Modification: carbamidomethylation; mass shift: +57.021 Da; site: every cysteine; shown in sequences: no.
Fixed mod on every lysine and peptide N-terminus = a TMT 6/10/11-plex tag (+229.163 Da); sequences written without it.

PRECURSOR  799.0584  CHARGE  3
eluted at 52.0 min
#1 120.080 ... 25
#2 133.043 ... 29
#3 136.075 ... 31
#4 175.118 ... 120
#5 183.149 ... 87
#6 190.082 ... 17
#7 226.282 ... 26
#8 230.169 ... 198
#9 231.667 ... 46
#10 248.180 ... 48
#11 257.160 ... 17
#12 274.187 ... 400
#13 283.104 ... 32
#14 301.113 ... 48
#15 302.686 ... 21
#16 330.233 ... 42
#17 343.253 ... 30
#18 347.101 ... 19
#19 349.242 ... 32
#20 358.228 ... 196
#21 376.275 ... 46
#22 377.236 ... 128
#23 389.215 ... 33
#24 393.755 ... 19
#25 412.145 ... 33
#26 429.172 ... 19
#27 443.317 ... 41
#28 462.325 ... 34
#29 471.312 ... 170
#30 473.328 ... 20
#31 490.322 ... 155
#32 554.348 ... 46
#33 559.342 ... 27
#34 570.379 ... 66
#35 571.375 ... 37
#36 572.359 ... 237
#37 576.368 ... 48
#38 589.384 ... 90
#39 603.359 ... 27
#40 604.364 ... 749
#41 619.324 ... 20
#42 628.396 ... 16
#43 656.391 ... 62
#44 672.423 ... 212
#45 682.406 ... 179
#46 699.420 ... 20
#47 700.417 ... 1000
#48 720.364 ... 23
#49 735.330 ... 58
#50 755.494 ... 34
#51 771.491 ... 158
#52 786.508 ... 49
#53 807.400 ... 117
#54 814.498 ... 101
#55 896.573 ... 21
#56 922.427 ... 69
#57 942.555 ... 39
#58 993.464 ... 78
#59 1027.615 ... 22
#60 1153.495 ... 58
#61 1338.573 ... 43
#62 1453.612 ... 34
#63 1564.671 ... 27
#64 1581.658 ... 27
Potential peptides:
1) FINPIQN[Deamidated]GQCADSTMVDVR - 99%
Modified residues: deamidation on N7 | Precursor mass error: +1.0 ppm | Explained intensity: 45% | Bonds covered: 15 of 18 | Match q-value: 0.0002 | Protein match: Transcriptional regulator ATRX (ATRX, P46100) | Protein positions: 1780-1798 | Protein's organism: Homo sapiens | Neutral mass: 2394.153 Da | Stretches of unproven order: P4-I5, G8-Q9, M15-V16
Peak labels: 120.080 (imm F), 133.043 (imm C(cam)), 175.118 (y1), 230.169 (cleaved tag), 257.160 (y2-NH3), 274.187 (y2), 301.113 (QN[Deamidated]G internal), 347.101 (CAD internal), 349.242 (a1), 377.236 (b1), 389.215 (y3), 429.172 (QN[Deamidated]GQ internal), 462.325 (a2), 490.322 (b2), 576.368 (a3), 604.364 (b3), 619.324 (y5), 720.364 (y6), 786.508 (a5), 807.400 (y7), 814.498 (b5), 922.427 (y8), 942.555 (b6), 993.464 (y9), 1153.495 (y10), 1338.573 (y12), 1453.612 (y13), 1581.658 (y14)

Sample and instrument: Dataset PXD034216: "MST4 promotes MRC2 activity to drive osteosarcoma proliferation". The sample derives from Homo sapiens. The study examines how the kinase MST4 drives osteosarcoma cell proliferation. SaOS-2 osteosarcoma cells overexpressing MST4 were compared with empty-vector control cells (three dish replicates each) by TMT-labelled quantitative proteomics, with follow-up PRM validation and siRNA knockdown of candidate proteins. Sample conditions: strain: SaOS-2; material: osteosarcoma cells; tmt mix: MST4 overexpression and empty vector control, three replicates each. Protein cleavage by trypsin. Instrument used: Orbitrap Fusion. Fragmentation used: HCD.